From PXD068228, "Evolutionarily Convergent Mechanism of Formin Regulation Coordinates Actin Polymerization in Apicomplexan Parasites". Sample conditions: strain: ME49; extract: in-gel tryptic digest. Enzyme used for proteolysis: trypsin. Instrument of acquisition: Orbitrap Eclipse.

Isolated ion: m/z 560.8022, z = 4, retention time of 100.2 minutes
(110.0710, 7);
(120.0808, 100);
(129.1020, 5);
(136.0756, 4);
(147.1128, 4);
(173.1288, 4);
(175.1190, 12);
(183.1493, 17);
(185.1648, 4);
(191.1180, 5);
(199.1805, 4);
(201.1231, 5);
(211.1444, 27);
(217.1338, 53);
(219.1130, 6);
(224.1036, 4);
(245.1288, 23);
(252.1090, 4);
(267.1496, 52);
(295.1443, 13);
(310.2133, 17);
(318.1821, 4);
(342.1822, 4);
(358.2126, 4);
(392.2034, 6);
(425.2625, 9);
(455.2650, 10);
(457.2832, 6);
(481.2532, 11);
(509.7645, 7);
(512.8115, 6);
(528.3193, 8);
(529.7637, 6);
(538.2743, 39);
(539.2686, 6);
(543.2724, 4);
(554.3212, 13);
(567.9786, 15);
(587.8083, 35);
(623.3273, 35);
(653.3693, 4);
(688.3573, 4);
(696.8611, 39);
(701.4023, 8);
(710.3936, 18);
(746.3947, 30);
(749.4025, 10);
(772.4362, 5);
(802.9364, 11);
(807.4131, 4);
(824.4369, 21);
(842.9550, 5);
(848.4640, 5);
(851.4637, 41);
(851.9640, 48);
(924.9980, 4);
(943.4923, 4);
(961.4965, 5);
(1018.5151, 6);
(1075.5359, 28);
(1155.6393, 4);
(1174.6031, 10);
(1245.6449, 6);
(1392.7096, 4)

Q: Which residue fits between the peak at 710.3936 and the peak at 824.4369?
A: The residue matching the gap of 114.0433 is asparagine (N), residue mass 114.0429.

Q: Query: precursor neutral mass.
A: A neutral mass of 2239.180 Da follows from (m/z − 1.00728) × 4.

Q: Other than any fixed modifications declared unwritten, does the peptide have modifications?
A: Negative.

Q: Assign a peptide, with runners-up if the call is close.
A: FFPFPLVFAVGGHNGVEHLR
Probability: 0.99
Alternative assignments: -

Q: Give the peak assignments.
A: {"immonium F": 120.0808, "FP-CO internal": 217.1338, "a2": 267.1496, "y16++ isotope": 851.9640, "y16++": 851.4637, "y13++": 696.8611, "y10++": 538.2743, "y11++": 587.8083, "y12++": 623.3273, "y14++": 746.3947, "y10": 1075.5359, "PL internal": 211.1444, "FP internal": 245.1288, "y7": 824.4369, "y6": 710.3936, "PL-CO internal": 183.1493, "PLV internal": 310.2133, "y16+++": 567.9786, "b2": 295.1443, "y1": 175.1190, "y15++": 802.9364, "y8++": 481.2532, "PFPL internal": 455.2650, "b6": 749.4025, "y11": 1174.6031, "y3": 425.2625, "PFPLVF internal": 701.4023, "PLVFA internal": 528.3193, "y9++": 509.7645, "immonium H": 110.0710, "FPLV internal": 457.2832, "FA internal": 219.1130, "b4": 539.2686, "y12": 1245.6449, "y9": 1018.5151, "y10-NH3++": 529.7637, "FA-CO internal": 191.1180, "y16-NH3++": 842.9550, "y8": 961.4965, "b7": 848.4640, "y13": 1392.7096, "y17++": 924.9980, "y5-H2O++": 318.1821, "y5": 653.3693, "y8-H2O": 943.4923, "FPL internal": 358.2126, "PFP internal": 342.1822, "y7-NH3": 807.4131, "HN internal": 252.1090}

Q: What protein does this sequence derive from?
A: Kelch repeat and K+ channel tetramerisation domain containing protein (TGME49_262150, S8F4L7), residues 531 to 550.

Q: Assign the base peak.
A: The ion immonium F accounts for m/z 120.0808: the immonium ion of phenylalanine.